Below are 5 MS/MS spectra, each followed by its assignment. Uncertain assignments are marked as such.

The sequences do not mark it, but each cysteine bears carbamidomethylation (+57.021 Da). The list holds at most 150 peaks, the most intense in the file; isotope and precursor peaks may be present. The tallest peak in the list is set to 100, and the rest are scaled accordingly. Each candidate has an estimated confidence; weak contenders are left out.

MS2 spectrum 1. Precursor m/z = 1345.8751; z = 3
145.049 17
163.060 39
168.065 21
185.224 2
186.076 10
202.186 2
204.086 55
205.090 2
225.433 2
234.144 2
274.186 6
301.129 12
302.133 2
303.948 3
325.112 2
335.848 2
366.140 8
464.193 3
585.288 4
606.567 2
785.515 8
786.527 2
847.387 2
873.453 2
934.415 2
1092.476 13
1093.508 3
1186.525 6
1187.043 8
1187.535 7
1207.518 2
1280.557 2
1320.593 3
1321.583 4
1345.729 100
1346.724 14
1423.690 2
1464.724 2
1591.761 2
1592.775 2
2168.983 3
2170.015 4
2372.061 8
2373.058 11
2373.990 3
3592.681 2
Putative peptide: YHYN(HexNAc2Hex9)GTLLDGTSFDTSYSK selected as M+2
ID confidence: good, 90%
Chemical formula: C167H253N25O89
Share of listed intensity explained: 42%
Precursor neutral mass: 4034.603 Da (M+2 peak)
Annotation: 168.065: oxonium HexNAc-2H2O | 186.076: oxonium HexNAc-H2O | 204.086: oxonium HexNAc | 205.090: oxonium HexNAc isotope | 234.144: y2 | 301.129: b2 | 302.133: b2 isotope | 366.140: oxonium HexHexNAc | 464.193: b3 | 585.288: y5 | 847.387: y7 | 934.415: y8 | 1092.476: y10 | 1186.525: Y1 2+ | 1207.518: y11 | 1320.593: y12 | 1591.761: y15 | 1592.775: y15 isotope | 2168.983: Y0 | 2372.061: Y1 | 2373.058: Y1 isotope

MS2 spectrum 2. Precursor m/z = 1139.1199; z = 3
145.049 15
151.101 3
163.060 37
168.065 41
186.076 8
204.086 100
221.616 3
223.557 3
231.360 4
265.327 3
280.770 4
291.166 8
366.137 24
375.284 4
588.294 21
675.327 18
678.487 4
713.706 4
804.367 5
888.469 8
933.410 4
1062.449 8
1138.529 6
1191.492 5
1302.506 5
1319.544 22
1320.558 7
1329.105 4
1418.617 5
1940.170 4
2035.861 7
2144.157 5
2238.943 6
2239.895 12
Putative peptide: unknown
Precursor neutral mass: 3414.338 Da

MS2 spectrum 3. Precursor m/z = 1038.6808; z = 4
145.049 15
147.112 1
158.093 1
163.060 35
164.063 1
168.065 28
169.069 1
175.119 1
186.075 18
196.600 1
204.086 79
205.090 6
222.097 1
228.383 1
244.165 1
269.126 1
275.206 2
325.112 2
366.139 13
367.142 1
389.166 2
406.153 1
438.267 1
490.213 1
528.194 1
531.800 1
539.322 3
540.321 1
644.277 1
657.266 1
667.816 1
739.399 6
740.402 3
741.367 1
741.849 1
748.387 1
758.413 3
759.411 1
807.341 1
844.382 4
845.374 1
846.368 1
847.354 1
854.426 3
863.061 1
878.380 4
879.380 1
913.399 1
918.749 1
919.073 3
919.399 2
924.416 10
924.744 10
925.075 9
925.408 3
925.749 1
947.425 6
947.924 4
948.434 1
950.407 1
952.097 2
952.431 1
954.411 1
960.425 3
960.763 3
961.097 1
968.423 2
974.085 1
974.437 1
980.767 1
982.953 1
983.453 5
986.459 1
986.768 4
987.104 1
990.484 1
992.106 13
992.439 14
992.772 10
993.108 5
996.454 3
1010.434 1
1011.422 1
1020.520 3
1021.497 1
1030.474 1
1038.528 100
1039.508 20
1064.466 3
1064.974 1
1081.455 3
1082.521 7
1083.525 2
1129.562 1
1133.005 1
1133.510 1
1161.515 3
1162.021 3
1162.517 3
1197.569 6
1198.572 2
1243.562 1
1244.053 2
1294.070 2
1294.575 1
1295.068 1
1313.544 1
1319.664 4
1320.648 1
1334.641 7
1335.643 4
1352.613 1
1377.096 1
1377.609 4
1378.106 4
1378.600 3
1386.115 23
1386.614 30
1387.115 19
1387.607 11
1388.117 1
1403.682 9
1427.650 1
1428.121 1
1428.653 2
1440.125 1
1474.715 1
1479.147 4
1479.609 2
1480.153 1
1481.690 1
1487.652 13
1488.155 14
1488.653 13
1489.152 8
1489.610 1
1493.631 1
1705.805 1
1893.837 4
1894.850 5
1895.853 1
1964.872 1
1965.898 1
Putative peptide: N(HexNAc2Hex6)ATYGHYAPGEEFHDVEDAETYKK selected as M+2
ID confidence: good, 90%
Chemical formula: C175H257N33O83
Share of listed intensity explained: 60%
Precursor neutral mass: 4150.694 Da (M+2 peak)
Annotation: 147.112: y1 | 158.093: a2 | 168.065: oxonium HexNAc-2H2O | 169.069: oxonium HexNAc-2H2O isotope | 186.075: oxonium HexNAc-H2O | 204.086: oxonium HexNAc | 205.090: oxonium HexNAc isotope | 269.126: b3-H2O | 275.206: y2 | 366.139: oxonium HexHexNAc | 367.142: oxonium HexHexNAc isotope | 438.267: y3 | 528.194: oxonium Hex2HexNAc | 539.322: y4 | 540.321: y4 isotope | 667.816: y11 2+ | 739.399: y6 | 740.402: y6 isotope | 807.341: b7 | 854.426: y7 | 878.380: b8 | 879.380: b8 isotope | 924.416: Y0 3+ | 924.744: Y0 3+ isotope | 925.075: Y0 3+ 2nd isotope | 925.408: Y0 3+ 3rd isotope | 947.425: y16 2+ | 947.924: y16 2+ isotope | 950.407: b17-H2O 2+ | 974.437: y17-NH3 2+ | 982.953: y17 2+ | 983.453: y8 | 992.106: Y1 3+ | 992.439: Y1 3+ isotope | 992.772: Y1 3+ 2nd isotope | 993.108: Y1 3+ 3rd isotope | 1064.466: y18 2+ | 1064.974: y18 2+ isotope | 1082.521: y9 | 1083.525: y9 isotope | 1133.005: y19 2+ | 1133.510: y19 2+ isotope | 1161.515: b11 | 1162.517: b11 isotope | 1197.569: y10 | 1198.572: y10 isotope | 1334.641: y11 | 1335.643: y11 isotope | 1386.115: Y0 2+ | 1386.614: Y0 2+ isotope | 1387.115: Y0 2+ 2nd isotope | 1387.607: Y0 2+ 3rd isotope | 1481.690: y12 | 1487.652: Y1 2+ | 1488.155: Y1 2+ isotope | 1488.653: Y1 2+ 2nd isotope | 1489.152: Y1 2+ 3rd isotope | 1893.837: y16 | 1894.850: y16 isotope | 1895.853: y16 2nd isotope | 1964.872: y17

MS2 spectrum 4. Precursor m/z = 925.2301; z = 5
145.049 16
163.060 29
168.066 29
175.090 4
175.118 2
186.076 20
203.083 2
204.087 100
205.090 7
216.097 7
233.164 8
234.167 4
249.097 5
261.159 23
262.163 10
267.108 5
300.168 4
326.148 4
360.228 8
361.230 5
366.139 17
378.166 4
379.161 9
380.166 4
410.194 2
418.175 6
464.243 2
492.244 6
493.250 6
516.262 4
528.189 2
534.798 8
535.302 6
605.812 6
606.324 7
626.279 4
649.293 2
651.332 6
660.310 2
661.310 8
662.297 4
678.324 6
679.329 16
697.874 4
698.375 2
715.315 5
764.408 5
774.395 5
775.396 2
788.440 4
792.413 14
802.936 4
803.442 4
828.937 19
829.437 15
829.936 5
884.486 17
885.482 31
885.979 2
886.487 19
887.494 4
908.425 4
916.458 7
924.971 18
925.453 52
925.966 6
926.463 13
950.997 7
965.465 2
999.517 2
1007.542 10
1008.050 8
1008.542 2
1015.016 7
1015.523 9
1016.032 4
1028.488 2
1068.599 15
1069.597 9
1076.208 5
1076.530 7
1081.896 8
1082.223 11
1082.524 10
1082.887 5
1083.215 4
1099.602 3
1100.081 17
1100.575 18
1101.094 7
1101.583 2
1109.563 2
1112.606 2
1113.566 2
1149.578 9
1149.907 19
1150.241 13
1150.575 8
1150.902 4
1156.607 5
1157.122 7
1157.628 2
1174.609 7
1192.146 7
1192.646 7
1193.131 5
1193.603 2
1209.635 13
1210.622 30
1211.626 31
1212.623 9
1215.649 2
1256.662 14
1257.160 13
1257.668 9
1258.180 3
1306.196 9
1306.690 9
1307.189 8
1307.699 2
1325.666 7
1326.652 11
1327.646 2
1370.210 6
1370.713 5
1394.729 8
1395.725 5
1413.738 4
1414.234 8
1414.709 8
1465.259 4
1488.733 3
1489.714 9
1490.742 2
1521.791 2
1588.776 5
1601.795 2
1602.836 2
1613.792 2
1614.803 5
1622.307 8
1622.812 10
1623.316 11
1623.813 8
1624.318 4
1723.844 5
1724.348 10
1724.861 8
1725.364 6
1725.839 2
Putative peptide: AMN(HexNAc2Hex6)TSQVEALGIQMLPGYRDPYHGRPLTK
ID confidence: good, 90%
Chemical formula: C194H313N43O82S2
Error: +1.2 ppm
Share of listed intensity explained: 49%
Precursor neutral mass: 4621.114 Da
Annotation: 168.066: oxonium HexNAc-2H2O | 175.090: a2 | 186.076: oxonium HexNAc-H2O | 203.083: b2 | 204.087: oxonium HexNAc | 205.090: oxonium HexNAc isotope | 216.097: int. NT | 366.139: oxonium HexHexNAc | 418.175: b4 | 528.189: oxonium Hex2HexNAc | 534.798: y9 2+ | 535.302: y9 2+ isotope | 715.315: b7-NH3 | 828.937: y14 2+ | 829.437: y14 2+ isotope | 829.936: y14 2+ 2nd isotope | 885.482: y15 2+ | 885.979: y15 2+ isotope | 950.997: y16 2+ | 999.517: b27 3+ | 1015.016: y17 2+ | 1015.523: y17 2+ isotope | 1016.032: y17 2+ 2nd isotope | 1028.488: b10-NH3 | 1068.599: y9 | 1069.597: y9 isotope | 1081.896: Y0 3+ | 1082.223: Y0 3+ isotope | 1100.081: y19 2+ | 1100.575: y19 2+ isotope | 1149.578: Y1 3+ | 1149.907: Y1 3+ isotope | 1150.241: Y1 3+ 2nd isotope | 1150.575: Y1 3+ 3rd isotope | 1156.607: y20 2+ | 1192.146: y21 2+ | 1192.646: y21 2+ isotope | 1256.662: y22 2+ | 1257.160: y22 2+ isotope | 1257.668: y22 2+ 2nd isotope | 1258.180: y22 2+ 3rd isotope | 1306.196: y23 2+ | 1306.690: y23 2+ isotope | 1307.189: y23 2+ 2nd isotope | 1307.699: y23 2+ 3rd isotope | 1325.666: b13-H2O | 1326.652: b13-NH3 | 1327.646: b13-NH3 isotope | 1370.210: y24 2+ | 1370.713: y24 2+ isotope | 1413.738: y25 2+ | 1414.234: y25 2+ isotope | 1489.714: b27-H2O 2+ | 1622.307: Y0 2+ | 1622.812: Y0 2+ isotope | 1623.316: Y0 2+ 2nd isotope | 1623.813: Y0 2+ 3rd isotope | 1723.844: b17-H2O | 1724.861: b17-H2O isotope

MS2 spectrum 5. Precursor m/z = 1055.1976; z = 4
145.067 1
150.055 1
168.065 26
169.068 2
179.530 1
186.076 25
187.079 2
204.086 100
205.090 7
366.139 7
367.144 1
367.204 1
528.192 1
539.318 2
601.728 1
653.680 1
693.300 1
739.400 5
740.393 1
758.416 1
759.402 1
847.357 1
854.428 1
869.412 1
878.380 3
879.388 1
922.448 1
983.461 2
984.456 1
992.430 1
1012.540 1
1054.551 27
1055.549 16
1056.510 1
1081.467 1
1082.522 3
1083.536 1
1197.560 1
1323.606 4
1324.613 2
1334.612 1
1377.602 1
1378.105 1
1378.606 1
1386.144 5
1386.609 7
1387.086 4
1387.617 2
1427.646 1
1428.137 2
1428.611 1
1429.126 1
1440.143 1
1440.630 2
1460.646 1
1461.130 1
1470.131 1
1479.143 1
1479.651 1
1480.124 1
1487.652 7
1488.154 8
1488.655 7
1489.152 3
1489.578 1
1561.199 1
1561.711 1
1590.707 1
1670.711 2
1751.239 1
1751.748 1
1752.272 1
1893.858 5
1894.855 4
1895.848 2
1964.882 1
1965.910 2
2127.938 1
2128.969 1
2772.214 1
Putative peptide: unassigned
Precursor neutral mass: 4216.761 Da

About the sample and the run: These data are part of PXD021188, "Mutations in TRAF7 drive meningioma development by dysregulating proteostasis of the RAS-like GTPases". The biological material was derived from Homo sapiens. For digestion, trypsin was used. Measured on Q Exactive HF.